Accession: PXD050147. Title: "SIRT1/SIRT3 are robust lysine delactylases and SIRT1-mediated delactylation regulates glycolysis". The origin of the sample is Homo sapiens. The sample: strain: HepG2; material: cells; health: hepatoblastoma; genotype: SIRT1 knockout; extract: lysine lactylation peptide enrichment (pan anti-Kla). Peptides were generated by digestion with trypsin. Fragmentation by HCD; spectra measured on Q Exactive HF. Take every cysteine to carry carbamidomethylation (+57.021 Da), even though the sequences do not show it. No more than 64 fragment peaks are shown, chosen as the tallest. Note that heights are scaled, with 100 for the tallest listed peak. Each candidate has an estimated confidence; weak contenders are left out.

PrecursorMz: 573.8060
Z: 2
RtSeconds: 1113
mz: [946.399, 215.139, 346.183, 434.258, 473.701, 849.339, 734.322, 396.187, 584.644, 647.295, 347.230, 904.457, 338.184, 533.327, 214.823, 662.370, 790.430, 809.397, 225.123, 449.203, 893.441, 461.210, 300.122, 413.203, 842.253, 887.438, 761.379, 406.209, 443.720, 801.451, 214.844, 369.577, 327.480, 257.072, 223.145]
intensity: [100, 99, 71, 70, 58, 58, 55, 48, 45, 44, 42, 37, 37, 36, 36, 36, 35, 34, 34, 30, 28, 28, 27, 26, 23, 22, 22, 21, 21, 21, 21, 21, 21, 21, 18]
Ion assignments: 347.230 y2 +K[+72.0211]K, 434.258 y3 +S, 533.327 y4 +V, 662.370 y5 +E, 790.430 y7 +GA, 904.457 y8 +N, 887.438 y8-NH3, 225.123 b2-H2O, 396.187 b4-H2O, 215.139 a2
First choice: ELNGAEVSK[+72.0211]K (prob. 85%)
Molecular formula: C48H83N13O19
Bond coverage: 6 of 9
Protein: Zinc finger protein 40 (HIVEP1, P15822)
Taxon: Homo sapiens
Order not fixed by the main ion series: E1-L2, G4-A5, K9-K10